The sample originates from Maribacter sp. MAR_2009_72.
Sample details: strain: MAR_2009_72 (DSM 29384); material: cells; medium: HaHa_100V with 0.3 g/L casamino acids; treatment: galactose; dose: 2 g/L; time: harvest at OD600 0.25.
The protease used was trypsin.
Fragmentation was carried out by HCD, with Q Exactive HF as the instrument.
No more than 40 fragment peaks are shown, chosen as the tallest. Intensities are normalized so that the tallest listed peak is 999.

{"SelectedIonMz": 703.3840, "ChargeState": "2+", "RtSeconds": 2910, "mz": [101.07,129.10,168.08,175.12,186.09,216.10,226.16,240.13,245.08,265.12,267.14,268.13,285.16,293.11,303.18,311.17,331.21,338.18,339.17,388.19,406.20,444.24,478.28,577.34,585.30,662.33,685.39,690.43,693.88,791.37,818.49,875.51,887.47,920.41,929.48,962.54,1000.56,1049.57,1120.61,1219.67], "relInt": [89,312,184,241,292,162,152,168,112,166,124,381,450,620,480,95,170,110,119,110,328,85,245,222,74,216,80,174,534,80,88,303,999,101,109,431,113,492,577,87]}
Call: QGVASSGQIVFGVR isolated at M+1 [high]
Monoisotopic mass: 1403.7521 Da | Explained intensity: 54% | Bonds covered: 11 of 13 | Measured neutral mass: 1404.753 Da (M+1 peak)
Annotated peaks:
y1	175.12
y3	331.21
y4	478.28
y5	577.34
y6	690.43
y7	818.49
y8	875.51
y9	962.54
y10	1049.57
y11	1120.61
y12	1219.67
b2	186.09
b3	285.16
b2-H2O	168.08
b3-H2O	267.14
b3-NH3	268.13
b4-H2O	338.18
b4-NH3	339.17
a1	101.07
prec-H2O²⁺	693.88
Another precursor seems to contribute: EYIIPKPFDQR (2+, m/z 703.38): b2 293.11, y2 303.18, b3 406.20, y5 662.33, y7 887.47, y8 1000.56